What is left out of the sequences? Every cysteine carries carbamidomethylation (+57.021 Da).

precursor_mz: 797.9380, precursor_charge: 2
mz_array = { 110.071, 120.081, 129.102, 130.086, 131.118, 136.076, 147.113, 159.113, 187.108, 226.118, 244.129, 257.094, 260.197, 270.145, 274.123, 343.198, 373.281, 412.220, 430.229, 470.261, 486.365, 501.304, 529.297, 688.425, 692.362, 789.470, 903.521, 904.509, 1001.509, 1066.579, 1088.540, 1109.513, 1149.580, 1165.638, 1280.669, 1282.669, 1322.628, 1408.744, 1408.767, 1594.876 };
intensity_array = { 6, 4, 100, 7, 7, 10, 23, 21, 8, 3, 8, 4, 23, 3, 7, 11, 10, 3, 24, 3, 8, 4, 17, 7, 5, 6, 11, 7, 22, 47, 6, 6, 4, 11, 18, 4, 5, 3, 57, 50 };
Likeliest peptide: SVKDVYNTSDIILK
Chance of being right: 99%
Chemical formula: C71H119N17O24
Theoretical neutral mass: 1593.8614 Da
Precursor error: +0.0 ppm
Bonds covered: 11 of 13
Residues whose order the peaks leave open: S1-V2, S9-D10
Peaks accounted for:
* 129.102 = y1-H2O
* 1408.767 = y12
* 1594.876 = prec
* 1066.579 = y9
* 430.229 = b4
* 147.113 = y1
* 260.197 = y2
* 159.113 = a2
* 1280.669 = y11
* 529.297 = b5
* 343.198 = internal VKD
* 1165.638 = y10
* 903.521 = y8
* 373.281 = y3
* 136.076 = imm Y
* 486.365 = y4
* 244.129 = internal KD
* 187.108 = b2
* 130.086 = y1-NH3
* 688.425 = y6
* 789.470 = y7
* 1109.513 = b10
* 692.362 = b6
* 501.304 = a5
* 412.220 = b4-H2O

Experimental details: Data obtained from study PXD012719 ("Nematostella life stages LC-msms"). The sample derives from Nematostella vectensis. Digestion enzyme: trypsin. Mass spectrometer used: Q Exactive. These are deconvoluted peaks, so an ion of higher charge, the precursor included, can appear at its 1+ m/z.